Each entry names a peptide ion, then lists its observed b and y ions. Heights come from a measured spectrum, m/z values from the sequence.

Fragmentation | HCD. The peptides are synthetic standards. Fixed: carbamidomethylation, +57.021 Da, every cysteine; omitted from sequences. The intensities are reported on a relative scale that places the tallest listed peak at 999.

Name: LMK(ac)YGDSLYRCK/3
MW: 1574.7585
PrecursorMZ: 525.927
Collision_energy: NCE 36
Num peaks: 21
147.1128 130 y1
245.1318 60 b2
307.1435 90 y2
313.6576 20 y4 2+
370.1996 60 y5 2+
413.7156 280 y6 2+
415.2374 150 b3
419.1942 10 b7 2+
463.2446 170 y3
471.2291 70 y7 2+
499.7398 330 y8 2+
581.2715 609 y9 2+
626.3079 539 y4
666.3243 539 y10 2+
731.8445 140 y11 2+
739.3920 200 y5
826.4240 639 y6
941.4509 180 y7
998.4724 999 y8
1161.5358 729 y9
1331.6412 20 y10

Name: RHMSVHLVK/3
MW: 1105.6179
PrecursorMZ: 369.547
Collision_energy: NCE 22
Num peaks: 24
147.1128 270 y1
147.5873 50 b2 2+
213.1075 60 b3 2+
246.1812 90 y2
248.6657 220 y4 2+
256.6235 180 b4 2+
294.1673 240 b2
298.2000 30 y5 2+
306.1577 30 b5 2+
341.7159 40 y6 2+
359.2653 140 y3
374.6872 999 b6 2+
407.2362 90 y7 2+
425.2078 40 b3
431.2292 589 b7 2+
475.7657 20 y8 2+
480.7635 180 b8 2+
496.3242 190 y4
512.2398 110 b4
595.3926 80 y5
611.3082 240 b5
682.4246 140 y6
748.3671 90 b6
813.4651 30 y7

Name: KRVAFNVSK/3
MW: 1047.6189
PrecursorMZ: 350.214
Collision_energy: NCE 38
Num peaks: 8
147.1128 732 y1
234.1448 999 y2
285.2033 216 b2
333.2133 150 y3
447.2562 67 y4
455.3089 200 b4
602.3773 200 b5
716.4202 300 b6

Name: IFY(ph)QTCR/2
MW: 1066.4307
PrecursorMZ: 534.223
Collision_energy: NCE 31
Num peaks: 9
175.1190 80 y1
261.1598 140 b2
335.1496 80 y2
436.1973 180 y3
477.6806 509 y6 2+
504.1894 60 b3
564.2559 290 y4
807.2855 999 y5
954.3539 589 y6

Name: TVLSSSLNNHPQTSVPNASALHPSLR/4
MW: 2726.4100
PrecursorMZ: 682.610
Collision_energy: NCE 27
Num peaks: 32
175.1190 14 y1
201.1234 999 b2
305.1770 55 y5 2+
314.2074 153 b3
361.7190 14 y6 2+
401.2395 42 b4
440.7536 42 y8 2+
472.2878 250 y4
476.2722 28 y9 2+
558.9689 28 y16 3+
581.8200 805 y11 2+
609.3467 139 y5
631.3542 28 y12 2+
642.6696 14 y18 3+
680.6838 111 y19 3+
718.3785 111 y20 3+
722.4308 83 y6
725.3940 14 y14 2+
747.3892 194 y21 3+
776.3999 444 y22 3+
793.4679 69 y7
805.4106 805 y23 3+
837.9497 125 y16 2+
843.1052 971 y24 3+
880.4999 97 y8
906.4792 14 y17 2+
951.5370 42 y9
963.5007 14 y18 2+
1020.5221 28 y19 2+
1065.5800 28 y10
1162.6327 250 y11
1164.0962 14 y22 2+

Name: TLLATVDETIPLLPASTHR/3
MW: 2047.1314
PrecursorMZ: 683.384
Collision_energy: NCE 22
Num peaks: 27
175.1190 10 y1
215.1390 669 b2
328.2231 290 b3
334.6774 170 y6 2+
391.2194 40 y7 2+
399.2602 150 b4
496.2878 519 y9 2+
500.3079 50 b5
552.8298 50 y10 2+
599.3763 40 b6
603.3537 30 y11 2+
667.8750 70 y12 2+
668.3475 679 y6
714.4033 30 b7
725.3884 280 y13 2+
774.9227 250 y14 2+
781.4315 80 y7
825.4465 539 y15 2+
843.4458 50 b8
860.9650 669 y16 2+
894.5156 30 y8
917.5071 999 y17 2+
944.4935 70 b9
991.5684 669 y9
1057.5775 40 b10
1104.6523 20 y10
1267.7144 20 b12

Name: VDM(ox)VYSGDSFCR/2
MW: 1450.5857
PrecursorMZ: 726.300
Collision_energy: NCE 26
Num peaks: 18
175.1190 30 y1
215.1026 30 b2
335.1496 50 y2
362.1380 629 b3
461.2065 190 b4
482.2180 30 y3
569.2501 130 y4
619.2524 110 y10 2+
624.2698 80 b5
676.7659 40 y11 2+
684.2770 60 y5
711.3018 30 b6
741.2985 330 y6
828.3305 749 y7
991.3938 999 y8
1090.4623 300 y9
1237.4977 30 y10
1352.5245 10 y11

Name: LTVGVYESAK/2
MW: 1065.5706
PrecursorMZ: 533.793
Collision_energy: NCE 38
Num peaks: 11
147.1128 160 y1
215.1390 430 b2
218.1499 140 y2
305.1819 589 y3
371.2289 30 b4
434.2245 300 y4
597.2878 579 y5
696.3563 170 y6
753.3777 999 y7
852.4462 480 y8
953.4938 170 y9

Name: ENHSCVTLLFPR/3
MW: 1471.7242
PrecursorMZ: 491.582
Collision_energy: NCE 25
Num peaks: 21
175.1190 40 y1
210.1237 30 y3 2+
266.6657 60 y4 2+
272.1717 190 y2
314.6108 40 b5 2+
323.2078 40 y5 2+
364.1451 40 b6 2+
373.7316 30 y6 2+
381.1517 20 b3
414.6689 160 b7 2+
419.2401 729 y3
471.2109 70 b8 2+
527.7529 30 b9 2+
532.3242 999 y4
628.2144 170 b5
645.4083 549 y5
727.2828 170 b6
746.4559 330 y6
828.3305 200 b7
941.4146 140 b8
1054.4987 20 b9

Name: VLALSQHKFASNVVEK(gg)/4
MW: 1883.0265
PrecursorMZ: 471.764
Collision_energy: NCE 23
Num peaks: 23
213.1598 240 b2
245.1370 110 y3 2+
261.1557 280 y1
284.1969 80 b3
375.2189 40 b7 2+
390.1983 310 y2
397.2809 30 b4
432.9068 50 b12 3+
465.9296 110 b13 3+
489.2667 300 y3
496.5916 20 y12 3+
512.8005 20 b9 2+
534.2863 60 y13 3+
557.9653 330 y14 3+
568.3090 30 y9 2+
588.3351 20 y4
591.8351 20 b11 2+
595.6600 80 y15 3+
648.8566 769 b12 2+
698.3908 999 b13 2+
744.3837 30 y12 2+
747.9250 40 b14 2+
749.4304 20 b7

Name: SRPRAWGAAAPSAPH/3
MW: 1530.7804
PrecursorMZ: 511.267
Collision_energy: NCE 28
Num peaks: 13
156.0768 110 y1
244.1404 10 b2
253.1295 340 y2
254.6293 20 y5 2+
324.1666 20 y3
477.2568 10 b9 2+
508.2514 40 y5
512.7754 90 b10 2+
596.3045 50 y12 2+
604.8178 200 b12 2+
640.3364 999 b13 2+
644.8309 20 y13 2+
688.8627 50 b14 2+